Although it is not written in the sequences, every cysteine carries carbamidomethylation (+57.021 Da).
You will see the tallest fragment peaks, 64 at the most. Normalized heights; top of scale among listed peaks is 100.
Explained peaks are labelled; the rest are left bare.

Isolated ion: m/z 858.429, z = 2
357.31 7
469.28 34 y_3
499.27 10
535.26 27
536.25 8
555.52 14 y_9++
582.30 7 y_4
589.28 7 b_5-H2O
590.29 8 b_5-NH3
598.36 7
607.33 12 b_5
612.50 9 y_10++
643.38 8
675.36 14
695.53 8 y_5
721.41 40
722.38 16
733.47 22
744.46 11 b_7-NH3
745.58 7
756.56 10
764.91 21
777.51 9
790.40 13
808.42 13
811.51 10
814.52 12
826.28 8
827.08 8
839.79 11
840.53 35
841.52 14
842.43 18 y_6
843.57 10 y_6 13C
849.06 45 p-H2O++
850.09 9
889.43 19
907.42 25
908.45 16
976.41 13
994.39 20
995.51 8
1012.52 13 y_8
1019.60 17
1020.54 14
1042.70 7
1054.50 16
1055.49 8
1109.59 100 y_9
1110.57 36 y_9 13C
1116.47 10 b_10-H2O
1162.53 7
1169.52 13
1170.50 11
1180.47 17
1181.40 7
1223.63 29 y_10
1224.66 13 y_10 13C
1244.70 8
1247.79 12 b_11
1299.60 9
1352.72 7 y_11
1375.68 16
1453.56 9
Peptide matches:
- SYLENPGLM[Oxidation]LLYMR (secure)
Modifications: oxidation on M9
Chemical formula: C77H122N18O22S2
Theoretical neutral mass: 1714.8423 Da
Matched intensity: 40%
Bond coverage: 8 of 13
Order not fixed by the main ion series: S1-L3, G7-L8, Y12-R14

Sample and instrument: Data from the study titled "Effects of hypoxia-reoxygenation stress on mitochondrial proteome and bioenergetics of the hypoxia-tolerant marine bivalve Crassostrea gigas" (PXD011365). Sample: Magallana gigas. Digested with trypsin. Fragments were measured at unit resolution, so match them within 0.5 m/z.